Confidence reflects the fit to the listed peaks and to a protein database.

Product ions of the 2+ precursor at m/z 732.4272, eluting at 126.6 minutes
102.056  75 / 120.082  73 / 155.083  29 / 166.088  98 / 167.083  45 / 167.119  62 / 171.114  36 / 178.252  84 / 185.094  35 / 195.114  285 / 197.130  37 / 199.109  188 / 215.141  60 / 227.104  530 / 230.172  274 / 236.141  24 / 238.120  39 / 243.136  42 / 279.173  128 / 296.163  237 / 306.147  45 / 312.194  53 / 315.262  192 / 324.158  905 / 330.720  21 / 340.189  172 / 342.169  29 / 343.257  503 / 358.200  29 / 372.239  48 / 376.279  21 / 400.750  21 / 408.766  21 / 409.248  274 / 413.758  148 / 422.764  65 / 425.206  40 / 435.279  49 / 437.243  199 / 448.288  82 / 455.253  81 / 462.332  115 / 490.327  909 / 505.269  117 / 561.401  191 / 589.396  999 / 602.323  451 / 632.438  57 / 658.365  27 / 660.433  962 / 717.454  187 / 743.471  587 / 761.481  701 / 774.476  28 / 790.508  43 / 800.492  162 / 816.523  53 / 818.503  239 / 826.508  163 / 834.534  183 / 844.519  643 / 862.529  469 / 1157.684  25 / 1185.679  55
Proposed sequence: [TMT6plex]-LFVATTPPEIF [99%]
Modified residues: a TMT 6/10/11-plex tag on the N-terminus; Calculated mass: 1462.8275 Da; Error: +8.5 ppm; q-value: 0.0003; Neutral mass: 1462.840 Da; Residues whose order the peaks leave open: P8-E9
Fragment annotation: 166.088 = y_1 | 279.173 = y_2 | 505.269 = y_4 | 602.323 = y_5 | 343.257 = b_1 | 490.327 = b_2 | 589.396 = b_3 | 660.433 = b_4 | 761.481 = b_5 | 862.529 = b_6 | 1185.679 = b_9 | 743.471 = b_5-H2O | 844.519 = b_6-H2O | 315.262 = a_1 | 462.332 = a_2 | 561.401 = a_3 | 632.438 = a_4 | 834.534 = a_6 | 1157.684 = a_9 | 167.119 = PP-CO internal | 171.114 = VA internal | 195.114 = PP internal | 199.109 = TP internal | 215.141 = EI-CO internal | 227.104 = PE internal | 243.136 = EI internal | 296.163 = TPP internal | 306.147 = PPE-H2O internal | 324.158 = PPE internal | 340.189 = PEI internal | 425.206 = TPPE internal | 437.243 = PPEI internal | 102.056 = immonium E | 120.082 = immonium F | 230.172 = tag ion

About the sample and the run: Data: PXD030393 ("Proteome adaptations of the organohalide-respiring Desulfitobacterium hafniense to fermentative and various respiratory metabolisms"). The sample was obtained from Desulfitobacterium hafniense DCB-2. Conditions of this sample: strain: DCB-2; material: cells; extract: OFF-Gel peptide fraction; fraction: 01. Protein cleavage by trypsin. Acquisition details: instrument Orbitrap Fusion Lumos, fragmentation HCD.